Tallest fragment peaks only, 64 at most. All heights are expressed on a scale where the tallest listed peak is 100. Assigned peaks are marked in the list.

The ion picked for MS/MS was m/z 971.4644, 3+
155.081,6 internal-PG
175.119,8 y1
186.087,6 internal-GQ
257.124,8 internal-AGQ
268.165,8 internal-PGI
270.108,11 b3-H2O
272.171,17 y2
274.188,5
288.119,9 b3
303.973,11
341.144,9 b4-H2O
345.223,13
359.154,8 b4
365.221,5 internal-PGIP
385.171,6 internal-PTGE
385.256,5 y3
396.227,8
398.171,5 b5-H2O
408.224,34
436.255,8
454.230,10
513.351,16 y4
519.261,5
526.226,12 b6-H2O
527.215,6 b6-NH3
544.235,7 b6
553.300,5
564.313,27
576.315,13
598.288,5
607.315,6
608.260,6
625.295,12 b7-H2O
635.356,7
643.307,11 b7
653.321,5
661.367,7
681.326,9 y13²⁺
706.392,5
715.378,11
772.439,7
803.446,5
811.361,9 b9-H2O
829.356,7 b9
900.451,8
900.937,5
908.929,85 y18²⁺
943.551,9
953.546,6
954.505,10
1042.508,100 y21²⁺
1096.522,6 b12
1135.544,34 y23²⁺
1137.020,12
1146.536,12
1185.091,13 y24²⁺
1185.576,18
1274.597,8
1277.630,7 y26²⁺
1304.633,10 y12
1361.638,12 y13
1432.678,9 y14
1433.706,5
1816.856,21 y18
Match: GTEAGQVGEPGIPTGEAGPSC[Carbamidomethyl]SSASDKLPR
Est. probability: 0.90
Mods: carbamidomethylation on C21; Intensity explained: 62%; Cleavages seen: 13 of 29; Source protein: Protein phosphatase 1G (PPM1G, O15355)

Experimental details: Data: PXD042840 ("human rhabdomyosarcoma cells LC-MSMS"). Species: Homo sapiens. Sample conditions: strain: RD cell line; EV-A71 strain H; material: cells; medium: DMEM with 2% FBS; treatment: EV-A71 infection + Pien Tze Huang; dose: 20 µg/mL Pien Tze Huang; MOI 0.01; time: 24 h. Peptides were generated by digestion with trypsin. Which instrument and fragmentation? Q Exactive HF and HCD.